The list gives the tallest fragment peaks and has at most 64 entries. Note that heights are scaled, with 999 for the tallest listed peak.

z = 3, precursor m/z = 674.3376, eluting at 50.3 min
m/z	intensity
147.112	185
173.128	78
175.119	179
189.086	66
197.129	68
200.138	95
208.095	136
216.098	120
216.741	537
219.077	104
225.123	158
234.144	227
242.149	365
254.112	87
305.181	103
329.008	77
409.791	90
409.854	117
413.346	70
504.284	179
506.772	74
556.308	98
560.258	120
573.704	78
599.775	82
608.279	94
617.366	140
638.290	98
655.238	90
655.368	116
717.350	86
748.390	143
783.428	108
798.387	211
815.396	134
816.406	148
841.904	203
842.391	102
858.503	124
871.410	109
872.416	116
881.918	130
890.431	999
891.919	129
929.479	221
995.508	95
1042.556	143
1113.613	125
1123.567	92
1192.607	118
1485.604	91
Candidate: LQPSSTSESMDQLLSKNR (very likely, 90%)
Molecular formula: C82H141N25O32S
Monoisotopic mass: 2019.9895 Da
Error: +0.7 ppm
Marked peaks: 175.119 y1; 225.123 b2-NH3; 242.149 b2; 504.284 y4; 617.366 y5; 798.387 y14²⁺; 841.904 y15²⁺; 858.503 y7; 881.918 y16-NH3²⁺; 890.431 y16²⁺

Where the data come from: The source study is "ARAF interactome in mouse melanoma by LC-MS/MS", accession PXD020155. The biological material was derived from Mus musculus. Recorded for this sample: strain: NRAS-mutated mouse melanoma cells; material: cultured melanoma cells; medium: HAM F-12 with 10% fetal bovine serum; extract: anti-ARAF immunoprecipitation, on-bead tryptic digest. Proteins were proteolysed with trypsin. The fragmentation method was HCD, and the measurements were made on Q Exactive HF-X.